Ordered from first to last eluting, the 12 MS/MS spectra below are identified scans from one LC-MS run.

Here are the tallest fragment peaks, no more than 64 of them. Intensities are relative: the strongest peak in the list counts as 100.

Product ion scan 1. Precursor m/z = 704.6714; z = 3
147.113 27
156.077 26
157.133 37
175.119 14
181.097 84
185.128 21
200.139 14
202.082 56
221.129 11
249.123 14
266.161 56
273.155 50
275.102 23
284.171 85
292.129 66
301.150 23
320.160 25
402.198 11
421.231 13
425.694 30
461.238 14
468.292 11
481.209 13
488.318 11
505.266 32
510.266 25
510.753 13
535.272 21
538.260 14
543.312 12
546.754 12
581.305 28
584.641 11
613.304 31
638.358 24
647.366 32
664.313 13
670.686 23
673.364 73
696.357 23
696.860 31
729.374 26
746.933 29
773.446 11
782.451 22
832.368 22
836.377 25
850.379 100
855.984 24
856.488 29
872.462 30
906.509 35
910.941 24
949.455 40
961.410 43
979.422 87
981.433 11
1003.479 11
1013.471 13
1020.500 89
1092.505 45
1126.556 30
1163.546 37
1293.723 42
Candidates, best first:
#1 YQGEKTEIAIEGEENHHK, 0.99
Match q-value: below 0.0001
Protein match: Acetate kinase (ackA, B6ESI8)
Protein positions: 72-89
Protein's organism: Aliivibrio salmonicida
Neutral mass: 2110.992 Da
Residues the ladder does not order: Y1-Q2, G3-E7, G12-E13
Explained peaks:
- y1, 147.113
- int IA-CO, 157.133
- int IA, 185.128
- y2-H2O, 266.161
- b2-NH3, 275.102
- y2, 284.171
- b2, 292.129
- y3, 421.231
- y7++, 425.694
- y8-H2O++, 481.209
- b9++, 510.753
- y4, 535.272
- y9++, 546.754
- y5, 664.313
- y7-H2O, 832.368
- b7, 836.377
- y7, 850.379
- y16++, 910.941
- b8, 949.455
- y8-H2O, 961.410
- y8, 979.422
- b9-NH3, 1003.479
- b9, 1020.500
- y9, 1092.505
- y10, 1163.546
Probably mixed in: SGGVTFAAKPQDHSLKVNKK (3+), giving b3 202.082, b4 301.150, b5 402.198, y4 488.318, y11 1293.723

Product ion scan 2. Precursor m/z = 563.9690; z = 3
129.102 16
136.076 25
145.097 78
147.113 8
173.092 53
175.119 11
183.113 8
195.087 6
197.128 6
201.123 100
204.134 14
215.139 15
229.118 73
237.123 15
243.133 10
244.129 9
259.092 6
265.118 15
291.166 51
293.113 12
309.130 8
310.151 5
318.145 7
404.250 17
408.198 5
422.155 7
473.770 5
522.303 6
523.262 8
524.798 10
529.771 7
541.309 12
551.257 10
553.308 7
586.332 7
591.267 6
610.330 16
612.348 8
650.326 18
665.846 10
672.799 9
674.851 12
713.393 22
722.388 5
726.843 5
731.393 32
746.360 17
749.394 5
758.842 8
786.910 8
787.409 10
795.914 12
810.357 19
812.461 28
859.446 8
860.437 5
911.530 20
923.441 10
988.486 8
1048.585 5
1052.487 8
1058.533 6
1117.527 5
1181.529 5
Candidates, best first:
#1 VELENGHVVTAHISGK, 0.99
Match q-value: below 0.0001
Protein match: Translation initiation factor IF-1 (infA, B6EIX5)
Protein positions: 24-39
Protein's organism: Aliivibrio salmonicida
Neutral mass: 1688.885 Da
Residues the ladder does not order: none
Explained peaks:
- y1-H2O, 129.102
- y1, 147.113
- int GH, 195.087
- a2, 201.123
- y2, 204.134
- int EL-CO, 215.139
- b2, 229.118
- int EL, 243.133
- y3, 291.166
- int NGH, 309.130
- int TAH, 310.151
- y4, 404.250
- int NGHV, 408.198
- y10++, 524.798
- y5, 541.309
- y11++, 553.308
- y12++, 610.330
- y6, 612.348
- y13-H2O++, 665.846
- y13++, 674.851
- y7, 713.393
- y14-H2O++, 722.388
- y14++, 731.393
- y15-H2O++, 786.910
- y15-NH3++, 787.409
- y15++, 795.914
- y8, 812.461
- y9, 911.530
- y10, 1048.585
Probably mixed in: TAATYEEIC[+57.0215]AEM[+15.9949]KR (3+), giving b2 173.092, y1 175.119, b3 244.129, y5 650.326, y6 810.357, y7 923.441, y8 1052.487, y9 1181.529

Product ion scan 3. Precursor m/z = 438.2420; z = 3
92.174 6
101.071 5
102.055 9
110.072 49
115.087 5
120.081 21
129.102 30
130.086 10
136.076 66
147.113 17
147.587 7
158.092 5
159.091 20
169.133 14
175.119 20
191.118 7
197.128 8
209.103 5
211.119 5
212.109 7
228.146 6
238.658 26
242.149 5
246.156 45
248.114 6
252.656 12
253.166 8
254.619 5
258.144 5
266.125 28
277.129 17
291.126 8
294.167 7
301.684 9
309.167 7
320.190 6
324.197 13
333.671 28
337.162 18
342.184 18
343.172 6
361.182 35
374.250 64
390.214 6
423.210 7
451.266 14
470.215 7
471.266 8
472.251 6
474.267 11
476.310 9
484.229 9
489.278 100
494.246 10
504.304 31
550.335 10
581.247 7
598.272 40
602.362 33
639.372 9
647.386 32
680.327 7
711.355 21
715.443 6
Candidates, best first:
#1 AGHAFNLLDARK, 0.99
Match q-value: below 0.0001
Protein match: Glycine--tRNA ligase alpha subunit (glyQ, B6EGT2)
Protein positions: 251-262
Protein's organism: Aliivibrio salmonicida
Neutral mass: 1311.704 Da
Residues the ladder does not order: A1-H3, A10-R11
Explained peaks:
- a2, 101.071
- immonium H, 110.072
- immonium F, 120.081
- y1-H2O, 129.102
- y1-NH3, 130.086
- y1, 147.113
- int HA, 209.103
- int AR, 228.146
- b3-H2O, 248.114
- b3, 266.125
- b6-NH3++, 291.126
- y5++, 301.684
- a4, 309.167
- b4, 337.162
- int DAR, 343.172
- y3, 374.250
- int HAFN, 470.215
- y4-H2O, 471.266
- y4-NH3, 472.251
- b5, 484.229
- y4, 489.278
- b6-NH3, 581.247
- b6, 598.272
- y5, 602.362
- b7, 711.355
- y6, 715.443
Probably mixed in: LRPHYPVLYR (3+), giving y1 175.119, y3 451.266, b4 504.304, y4 550.335, y5 647.386

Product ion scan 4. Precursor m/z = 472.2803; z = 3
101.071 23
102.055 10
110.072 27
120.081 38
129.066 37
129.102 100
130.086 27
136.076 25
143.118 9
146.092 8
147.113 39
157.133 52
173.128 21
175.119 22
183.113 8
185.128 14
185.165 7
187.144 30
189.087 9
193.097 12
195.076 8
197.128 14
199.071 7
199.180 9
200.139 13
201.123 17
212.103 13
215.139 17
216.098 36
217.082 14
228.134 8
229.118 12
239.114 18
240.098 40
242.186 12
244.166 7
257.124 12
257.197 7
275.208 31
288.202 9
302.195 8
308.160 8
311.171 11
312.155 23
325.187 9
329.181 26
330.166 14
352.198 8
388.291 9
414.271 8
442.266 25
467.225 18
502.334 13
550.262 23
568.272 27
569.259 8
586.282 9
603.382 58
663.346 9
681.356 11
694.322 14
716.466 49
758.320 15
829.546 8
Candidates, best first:
#1 QQIDTIITNIKK, 0.99
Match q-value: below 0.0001
Protein match: Lipoprotein (VSAL_p840_39, B6ET10)
Protein positions: 35-46
Protein's organism: Aliivibrio salmonicida
Neutral mass: 1413.819 Da
Residues the ladder does not order: I3-T5
Explained peaks:
- a1, 101.071
- y1-H2O, 129.102
- y1-NH3, 130.086
- y1, 147.113
- b2-H2O, 239.114
- b2-NH3, 240.098
- b2, 257.124
- y2-H2O, 257.197
- y2, 275.208
- y5++, 302.195
- int ITN-H2O, 311.171
- int IDT-H2O, 312.155
- int ITN, 329.181
- int IDT, 330.166
- b3-H2O, 352.198
- y3, 388.291
- int IITN, 442.266
- b4-H2O, 467.225
- y4, 502.334
- b5-H2O, 568.272
- b5-NH3, 569.259
- b5, 586.282
- y5, 603.382
- b6-H2O, 681.356
- y6, 716.466
- y7, 829.546

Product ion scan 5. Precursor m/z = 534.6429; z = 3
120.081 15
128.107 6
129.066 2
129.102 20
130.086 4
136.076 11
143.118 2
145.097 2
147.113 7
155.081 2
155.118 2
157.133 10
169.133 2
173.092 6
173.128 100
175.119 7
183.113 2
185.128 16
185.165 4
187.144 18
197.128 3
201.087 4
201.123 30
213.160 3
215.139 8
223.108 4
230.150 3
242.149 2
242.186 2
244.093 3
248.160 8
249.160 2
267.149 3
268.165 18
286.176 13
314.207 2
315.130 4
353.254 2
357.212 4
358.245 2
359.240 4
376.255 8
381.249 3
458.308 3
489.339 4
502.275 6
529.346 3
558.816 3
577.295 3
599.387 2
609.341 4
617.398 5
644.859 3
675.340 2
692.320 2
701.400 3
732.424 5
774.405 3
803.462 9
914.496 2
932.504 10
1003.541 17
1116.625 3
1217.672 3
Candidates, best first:
#1 TVIATLAEADQIKTK, 0.99
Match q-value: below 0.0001
Protein match: peptidase Do (VSAL_I2667, B6ELY8)
Protein positions: 353-367
Protein's organism: Aliivibrio salmonicida
Neutral mass: 1600.907 Da
Residues the ladder does not order: T1-V2
Explained peaks:
- y1-H2O, 129.102
- y1-NH3, 130.086
- int AT-CO, 145.097
- y1, 147.113
- int AT-H2O, 155.081
- int IA-CO, 157.133
- int AT, 173.092
- a2, 173.128
- b2-H2O, 183.113
- int IA, 185.128
- int VI-CO, 185.165
- int TL-CO, 187.144
- int TL-H2O, 197.128
- int AE, 201.087
- b2, 201.123
- int VI, 213.160
- int TL, 215.139
- y2-H2O, 230.150
- int QI, 242.149
- int IK, 242.186
- int DQ, 244.093
- y2, 248.160
- int IAT-H2O, 268.165
- int IAT, 286.176
- b3, 314.207
- int ADQ, 315.130
- int ATLA, 357.212
- y3-H2O, 358.245
- y3, 376.255
- y4, 489.339
- y9++, 502.275
- y10++, 558.816
- y11++, 609.341
- y5, 617.398
- y12++, 644.859
- y13++, 701.400
- y6, 732.424
- y7, 803.462
- y8-H2O, 914.496
- y8, 932.504
- y9, 1003.541
- y10, 1116.625
- y11, 1217.672

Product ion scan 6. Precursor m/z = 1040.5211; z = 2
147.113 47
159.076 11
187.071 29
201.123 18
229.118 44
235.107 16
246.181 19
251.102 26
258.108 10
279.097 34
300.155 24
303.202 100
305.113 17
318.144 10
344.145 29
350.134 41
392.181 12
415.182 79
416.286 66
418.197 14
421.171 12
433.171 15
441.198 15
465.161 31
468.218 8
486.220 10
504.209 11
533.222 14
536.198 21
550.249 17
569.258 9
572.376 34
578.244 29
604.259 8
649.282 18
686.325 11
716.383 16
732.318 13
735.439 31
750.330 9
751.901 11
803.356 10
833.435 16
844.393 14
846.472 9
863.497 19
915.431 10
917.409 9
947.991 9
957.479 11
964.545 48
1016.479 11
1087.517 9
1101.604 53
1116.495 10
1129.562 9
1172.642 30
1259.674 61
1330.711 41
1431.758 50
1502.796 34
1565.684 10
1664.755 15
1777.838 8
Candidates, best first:
#1 ADIDYATASAHTQYGVIGVK, 0.99
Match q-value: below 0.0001
Protein match: Small ribosomal subunit protein uS3 (rpsC, B6EPT1)
Protein positions: 180-199
Protein's organism: Aliivibrio salmonicida
Neutral mass: 2079.028 Da
Residues the ladder does not order: A1-D2
Explained peaks:
- y1, 147.113
- a2, 159.076
- b2, 187.071
- int DI-CO, 201.123
- int DI, 229.118
- int YA, 235.107
- y2, 246.181
- int DY-CO, 251.102
- int DY, 279.097
- b3, 300.155
- y3, 303.202
- int DID, 344.145
- int DYA, 350.134
- int IDY, 392.181
- b4, 415.182
- y4, 416.286
- a5, 550.249
- y6, 572.376
- b5, 578.244
- b6, 649.282
- y14++, 716.383
- b7-H2O, 732.318
- y7, 735.439
- b7, 750.330
- y15++, 751.901
- b8-H2O, 803.356
- y16++, 833.435
- y8-NH3, 846.472
- y8, 863.497
- y9, 964.545
- y10, 1101.604
- b11, 1116.495
- y11, 1172.642
- y12, 1259.674
- y13, 1330.711
- y14, 1431.758
- y15, 1502.796
- b15, 1565.684
- b16, 1664.755
- b17, 1777.838

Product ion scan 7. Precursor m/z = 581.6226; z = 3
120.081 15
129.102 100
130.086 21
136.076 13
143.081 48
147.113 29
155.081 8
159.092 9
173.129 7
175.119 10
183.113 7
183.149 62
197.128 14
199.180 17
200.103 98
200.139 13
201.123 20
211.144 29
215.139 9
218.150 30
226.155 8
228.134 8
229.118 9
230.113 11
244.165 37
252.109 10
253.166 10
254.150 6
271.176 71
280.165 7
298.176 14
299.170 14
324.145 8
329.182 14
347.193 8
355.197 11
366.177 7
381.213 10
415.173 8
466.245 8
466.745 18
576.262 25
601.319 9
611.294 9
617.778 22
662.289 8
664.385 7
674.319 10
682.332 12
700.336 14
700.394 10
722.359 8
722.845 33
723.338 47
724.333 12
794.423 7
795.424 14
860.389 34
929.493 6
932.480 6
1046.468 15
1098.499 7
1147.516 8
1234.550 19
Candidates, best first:
#1 AAGVPLSTWHFGGDEAK, 0.99
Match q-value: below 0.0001
Protein match: beta-N-acetylhexosaminidase (chb, B6EQ37)
Protein positions: 519-535
Protein's organism: Aliivibrio salmonicida
Neutral mass: 1741.846 Da
Residues the ladder does not order: H10-F11, G12-D14
Explained peaks:
- immonium F, 120.081
- y1-H2O, 129.102
- y1-NH3, 130.086
- b2, 143.081
- y1, 147.113
- immonium W, 159.092
- int PL-CO, 183.149
- int VP, 197.128
- b3, 200.103
- y2-H2O, 200.139
- y2-NH3, 201.123
- int PL, 211.144
- y2, 218.150
- int AGV, 228.134
- int GVP, 254.150
- a4, 271.176
- int PLS-H2O, 280.165
- int PLS, 298.176
- b4, 299.170
- int WH, 324.145
- y3-H2O, 329.182
- y3, 347.193
- y6, 576.262
- y11++, 617.778
- y12++, 674.319
- int PLSTWH, 722.359
- y13++, 722.845
- y8, 860.389
- y9, 1046.468
- y10, 1147.516
- y11, 1234.550
Probably mixed in: HNYLTAITQVEVEPK (3+), giving y2 244.165, b2 252.109, b3 415.173, y5 601.319, b6 700.336, y8 929.493

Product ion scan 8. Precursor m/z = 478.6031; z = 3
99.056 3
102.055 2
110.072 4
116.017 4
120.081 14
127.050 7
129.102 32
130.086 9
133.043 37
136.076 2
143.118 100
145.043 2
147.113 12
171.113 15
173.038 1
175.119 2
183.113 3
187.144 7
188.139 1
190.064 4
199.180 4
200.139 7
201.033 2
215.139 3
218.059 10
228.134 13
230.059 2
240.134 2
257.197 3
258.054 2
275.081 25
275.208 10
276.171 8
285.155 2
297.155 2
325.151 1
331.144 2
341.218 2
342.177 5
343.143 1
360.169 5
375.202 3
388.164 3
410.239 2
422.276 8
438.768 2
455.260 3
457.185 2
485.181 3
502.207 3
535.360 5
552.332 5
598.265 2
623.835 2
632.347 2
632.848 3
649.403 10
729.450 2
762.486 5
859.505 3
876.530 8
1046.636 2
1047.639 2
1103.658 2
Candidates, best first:
#1 GLC[+57.0215]GGLNINLFKK, 0.99
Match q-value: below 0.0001
Protein match: ATP synthase gamma chain (atpG, B6EHG5)
Protein positions: 86-98
Protein's organism: Aliivibrio salmonicida
Neutral mass: 1432.787 Da
Residues the ladder does not order: G1-L2, G5-L6
Explained peaks:
- immonium F, 120.081
- y1-H2O, 129.102
- y1-NH3, 130.086
- immonium C(cam), 133.043
- a2, 143.118
- y1, 147.113
- b2, 171.113
- int C[+57.0215]G-CO, 190.064
- int LN-CO, 200.139
- int C[+57.0215]G, 218.059
- int LN, 228.134
- y2-H2O, 257.197
- int C[+57.0215]GG, 275.081
- y2, 275.208
- int FK, 276.171
- int GLN, 285.155
- b3, 331.144
- int LNI, 341.218
- int NIN, 342.177
- a4, 360.169
- int NLF, 375.202
- b4, 388.164
- y3, 422.276
- y7++, 438.768
- int LNIN, 455.260
- y4, 535.360
- y10++, 552.332
- y11-NH3++, 623.835
- y11++, 632.347
- y11++ isotope, 632.848
- y5, 649.403
- y6, 762.486
- y7-NH3, 859.505
- y7, 876.530
- y9, 1046.636
- y9 isotope, 1047.639
- y10, 1103.658

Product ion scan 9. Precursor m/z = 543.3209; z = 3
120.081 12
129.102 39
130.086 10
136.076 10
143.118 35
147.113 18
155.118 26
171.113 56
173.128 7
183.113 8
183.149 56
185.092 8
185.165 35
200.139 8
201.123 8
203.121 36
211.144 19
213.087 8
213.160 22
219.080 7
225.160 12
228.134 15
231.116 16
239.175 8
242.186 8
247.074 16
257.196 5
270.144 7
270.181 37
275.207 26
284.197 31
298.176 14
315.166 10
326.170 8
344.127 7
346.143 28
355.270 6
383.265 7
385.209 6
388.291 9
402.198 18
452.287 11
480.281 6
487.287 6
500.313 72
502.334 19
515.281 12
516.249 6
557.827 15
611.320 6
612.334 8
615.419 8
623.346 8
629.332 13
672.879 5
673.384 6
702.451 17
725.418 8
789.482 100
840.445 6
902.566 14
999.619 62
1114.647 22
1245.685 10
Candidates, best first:
#1 LGIVMDPISSINIKK, 0.99
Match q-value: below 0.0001
Protein match: Glutathione synthetase (gshB, B6EMV4)
Protein positions: 14-28
Protein's organism: Aliivibrio salmonicida
Neutral mass: 1626.941 Da
Residues the ladder does not order: L1-G2
Explained peaks:
- y1-H2O, 129.102
- y1-NH3, 130.086
- a2, 143.118
- y1, 147.113
- b2, 171.113
- int IS-CO, 173.128
- int IS-H2O, 183.113
- int PI-CO, 183.149
- int DP-CO, 185.092
- int IV-CO, 185.165
- int IN-CO, 200.139
- int IS, 201.123
- int VM-CO, 203.121
- int PI, 211.144
- int DP, 213.087
- int IV, 213.160
- int MD-CO, 219.080
- int IN, 228.134
- int VM, 231.116
- int IK, 242.186
- int MD, 247.074
- y2-H2O, 257.196
- int GIV, 270.181
- y2, 275.207
- b3, 284.197
- int PIS, 298.176
- int SIN, 315.166
- int DPI, 326.170
- int MDP, 344.127
- int VMD, 346.143
- a4, 355.270
- b4, 383.265
- int PISS, 385.209
- y3, 388.291
- int SSIN, 402.198
- y9++, 500.313
- y4, 502.334
- y10++, 557.827
- b6-H2O, 611.320
- int PISSIN, 612.334
- y5, 615.419
- y11++, 623.346
- b6, 629.332
- y12++, 672.879
- y12++ isotope, 673.384
- y6, 702.451
- y7, 789.482
- y8, 902.566
- y9, 999.619
- y10, 1114.647
- y11, 1245.685

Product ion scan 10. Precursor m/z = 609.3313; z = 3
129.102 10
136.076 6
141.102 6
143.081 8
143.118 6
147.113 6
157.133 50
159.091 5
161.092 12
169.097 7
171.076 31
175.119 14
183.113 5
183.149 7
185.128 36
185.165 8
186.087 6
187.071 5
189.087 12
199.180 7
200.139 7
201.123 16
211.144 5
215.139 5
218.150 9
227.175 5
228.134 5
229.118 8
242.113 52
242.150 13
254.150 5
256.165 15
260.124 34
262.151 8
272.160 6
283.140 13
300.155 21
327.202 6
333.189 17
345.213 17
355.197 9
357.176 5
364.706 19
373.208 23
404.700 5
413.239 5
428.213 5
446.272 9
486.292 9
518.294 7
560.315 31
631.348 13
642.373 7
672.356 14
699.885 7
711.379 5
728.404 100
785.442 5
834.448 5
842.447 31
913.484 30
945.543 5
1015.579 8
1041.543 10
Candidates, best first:
#1 TSAIIADLQANPANIASR, 0.99
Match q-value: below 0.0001
Protein match: Transketolase (tktA, B6EMW0)
Protein positions: 341-358
Protein's organism: Aliivibrio salmonicida
Neutral mass: 1824.972 Da
Residues the ladder does not order: T1-S2, A6-D7, Q9-A10
Explained peaks:
- int PA-CO, 141.102
- int AI-CO, 157.133
- a2, 161.092
- int PA, 169.097
- b2-H2O, 171.076
- y1, 175.119
- int AI, 185.128
- int AN, 186.087
- int AD, 187.071
- b2, 189.087
- int II-CO, 199.180
- int NI-CO, 200.139
- int DL-CO, 201.123
- int II, 227.175
- int NI, 228.134
- int DL, 229.118
- b3-H2O, 242.113
- int LQ, 242.150
- int SAI-H2O, 254.150
- b3, 260.124
- y2, 262.151
- int SAI, 272.160
- int ANP, 283.140
- int IAD, 300.155
- y3, 333.189
- a4, 345.213
- b4-H2O, 355.197
- int DLQ, 357.176
- y7++, 364.706
- b4, 373.208
- int IIAD, 413.239
- int ADLQ, 428.213
- y4, 446.272
- b5, 486.292
- y5, 560.315
- y6, 631.348
- b7, 672.356
- y7-NH3, 711.379
- y7, 728.404
- b8, 785.442
- y8, 842.447
- y10, 1041.543

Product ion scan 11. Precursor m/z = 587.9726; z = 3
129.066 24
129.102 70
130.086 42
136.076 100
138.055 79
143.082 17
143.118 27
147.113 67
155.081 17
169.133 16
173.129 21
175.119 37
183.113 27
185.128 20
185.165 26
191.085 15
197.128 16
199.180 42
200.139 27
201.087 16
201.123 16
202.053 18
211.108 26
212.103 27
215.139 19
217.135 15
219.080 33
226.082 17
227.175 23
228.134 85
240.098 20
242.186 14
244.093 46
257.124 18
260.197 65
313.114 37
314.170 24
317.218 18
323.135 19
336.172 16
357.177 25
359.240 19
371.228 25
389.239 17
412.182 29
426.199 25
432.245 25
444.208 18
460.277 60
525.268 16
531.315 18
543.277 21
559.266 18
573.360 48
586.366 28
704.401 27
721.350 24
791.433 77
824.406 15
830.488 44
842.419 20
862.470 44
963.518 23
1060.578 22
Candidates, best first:
#1 INESVQQTASMIAELK, 0.99
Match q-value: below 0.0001
Protein match: Methyl-accepting chemotaxis protein (VSAL_I1636, B6EMD7)
Protein positions: 356-371
Protein's organism: Aliivibrio salmonicida
Neutral mass: 1760.896 Da
Residues the ladder does not order: I1-N2
Explained peaks:
- y1-H2O, 129.102
- y1-NH3, 130.086
- y1, 147.113
- a2, 200.139
- b2-NH3, 211.108
- b2, 228.134
- y2-H2O, 242.186
- y2, 260.197
- int IAE, 314.170
- b3, 357.177
- y3-H2O, 371.228
- y3, 389.239
- b4-H2O, 426.199
- b4, 444.208
- y4, 460.277
- b5-H2O, 525.268
- b5, 543.277
- y5, 573.360
- y6, 704.401
- y7, 791.433
- y8, 862.470
- y9, 963.518

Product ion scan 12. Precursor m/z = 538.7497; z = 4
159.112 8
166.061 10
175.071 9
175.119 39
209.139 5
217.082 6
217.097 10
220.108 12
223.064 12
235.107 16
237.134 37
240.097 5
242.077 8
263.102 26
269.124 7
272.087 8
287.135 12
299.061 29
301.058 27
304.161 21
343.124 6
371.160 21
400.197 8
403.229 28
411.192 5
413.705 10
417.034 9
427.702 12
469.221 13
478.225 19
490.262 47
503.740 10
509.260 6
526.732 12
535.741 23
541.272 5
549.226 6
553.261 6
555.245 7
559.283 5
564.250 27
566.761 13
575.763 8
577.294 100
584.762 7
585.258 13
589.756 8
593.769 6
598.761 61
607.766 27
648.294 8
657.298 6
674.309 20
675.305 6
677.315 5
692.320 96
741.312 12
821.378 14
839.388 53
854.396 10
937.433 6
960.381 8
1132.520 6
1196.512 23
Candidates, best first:
#1 VHYHGM[+15.9949]LTDGSVFDSSVER, 0.99
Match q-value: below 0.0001
Protein match: Peptidyl-prolyl cis-trans isomerase (fklB, B6ELM8)
Protein positions: 125-143
Protein's organism: Aliivibrio salmonicida
Neutral mass: 2150.970 Da
Residues the ladder does not order: V1-H2, H4-M6
Explained peaks:
- int SS, 175.071
- y1, 175.119
- a2, 209.139
- int TD, 217.082
- int FD-CO, 235.107
- b2, 237.134
- int FD, 263.102
- y2-NH3, 287.135
- y2, 304.161
- b6++, 371.160
- b3, 400.197
- y3, 403.229
- y7-H2O++, 411.192
- b7++, 427.702
- b8-H2O++, 469.221
- b8++, 478.225
- y4, 490.262
- b9-H2O++, 526.732
- b9++, 535.741
- b10-H2O++, 555.245
- y5-H2O, 559.283
- b10++, 564.250
- y5, 577.294
- b11-H2O++, 598.761
- b11++, 607.766
- b12-H2O++, 648.294
- b12++, 657.298
- y6-H2O, 674.309
- b6-CH4SO, 677.315
- y6, 692.320
- b6, 741.312
- y7-H2O, 821.378
- y7, 839.388
- b7, 854.396
- b8-H2O, 937.433
- b11-H2O, 1196.512

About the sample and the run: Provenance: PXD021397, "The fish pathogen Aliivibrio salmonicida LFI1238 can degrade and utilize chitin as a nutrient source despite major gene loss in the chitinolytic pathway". Source organism: Aliivibrio salmonicida LFI1238. The sample: strain: LFI1238; medium: minimal medium with 1% beta-chitin as sole carbon source; time: mid-exponential phase. The sample was digested using trypsin. Mass spectrometer: Q Exactive. Fragmentation method: HCD.